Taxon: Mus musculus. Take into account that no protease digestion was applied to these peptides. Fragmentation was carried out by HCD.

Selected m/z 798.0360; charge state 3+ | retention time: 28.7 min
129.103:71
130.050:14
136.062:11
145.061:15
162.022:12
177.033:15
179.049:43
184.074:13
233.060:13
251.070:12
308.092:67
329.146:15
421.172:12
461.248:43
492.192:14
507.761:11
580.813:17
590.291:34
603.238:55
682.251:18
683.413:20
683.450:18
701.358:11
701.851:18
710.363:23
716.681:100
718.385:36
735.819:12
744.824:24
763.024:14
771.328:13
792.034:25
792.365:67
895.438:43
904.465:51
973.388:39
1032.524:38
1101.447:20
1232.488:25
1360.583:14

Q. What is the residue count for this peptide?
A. It contains 20 residues.

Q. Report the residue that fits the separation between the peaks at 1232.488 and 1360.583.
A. gap=128.095; residue=lysine (K); residue mass=128.095

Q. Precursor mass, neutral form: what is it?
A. 2391.086 Da; that is (m/z − 1.00728) times 3.

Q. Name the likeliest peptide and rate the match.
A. (ac)-SDSRDPASDQMKQWKEQRAS [confident, 99%]

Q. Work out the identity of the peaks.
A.
130.050  b1
421.172  b8-NH3++
461.248  y4
507.761  y8-H2O++
580.813  y9++
590.291  y5
603.238  b5
701.358  y6-NH3
701.851  y11-NH3++
710.363  y11++
716.681  y18+++
718.385  y6
735.819  b13-H2O++
744.824  b13++
771.328  b7
792.034  precursor-H2O+++
792.365  precursor-NH3+++
895.438  y15++
904.465  y7
973.388  b9
1032.524  y8
1101.447  b10
1232.488  b11
1360.583  b12